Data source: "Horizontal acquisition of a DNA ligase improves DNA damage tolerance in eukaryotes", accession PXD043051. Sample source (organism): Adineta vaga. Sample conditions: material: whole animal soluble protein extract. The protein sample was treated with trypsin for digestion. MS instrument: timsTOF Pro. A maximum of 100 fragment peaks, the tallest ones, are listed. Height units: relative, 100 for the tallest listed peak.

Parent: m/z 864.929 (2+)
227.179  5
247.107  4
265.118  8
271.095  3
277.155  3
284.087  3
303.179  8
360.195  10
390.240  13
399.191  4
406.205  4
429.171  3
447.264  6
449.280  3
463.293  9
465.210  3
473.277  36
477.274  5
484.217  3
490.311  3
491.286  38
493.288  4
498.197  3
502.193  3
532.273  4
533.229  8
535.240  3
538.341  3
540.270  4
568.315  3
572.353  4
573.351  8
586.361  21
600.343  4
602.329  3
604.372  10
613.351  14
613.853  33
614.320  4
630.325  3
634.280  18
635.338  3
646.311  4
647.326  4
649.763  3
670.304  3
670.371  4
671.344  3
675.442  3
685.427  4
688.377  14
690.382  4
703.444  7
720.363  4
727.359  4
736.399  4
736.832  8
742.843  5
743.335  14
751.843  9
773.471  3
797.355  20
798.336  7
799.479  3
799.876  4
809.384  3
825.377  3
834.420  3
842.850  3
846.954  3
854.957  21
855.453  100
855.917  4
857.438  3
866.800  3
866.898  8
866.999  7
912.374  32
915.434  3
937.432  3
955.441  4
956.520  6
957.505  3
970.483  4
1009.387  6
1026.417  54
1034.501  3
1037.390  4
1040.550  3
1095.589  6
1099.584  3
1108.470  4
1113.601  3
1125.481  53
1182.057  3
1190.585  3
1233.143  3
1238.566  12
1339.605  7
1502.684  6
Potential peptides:
#1 LIYTVVNEYTDDQR (99%)
Theoretical neutral mass: 1727.8366 Da | Share of listed intensity explained: 27% | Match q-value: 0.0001 | Measured neutral mass: 1727.843 Da | Residues whose order the peaks leave open: V5-E8, Q13-R14
Assignments:
227.179 → b2
303.179 → y2
390.240 → b3
463.293 → a4
473.277 → b4-H2O
477.274 → internal-IYTV
491.286 → b4
533.229 → y4
572.353 → b5-H2O
634.280 → y5
670.304 → y11^2
742.843 → y12-H2O^2
743.335 → y12-NH3^2
751.843 → y12^2
797.355 → y6
799.876 → y13-NH3^2
855.917 → p-H2O^2
1095.589 → b9
1238.566 → y10
1339.605 → y11
1502.684 → y12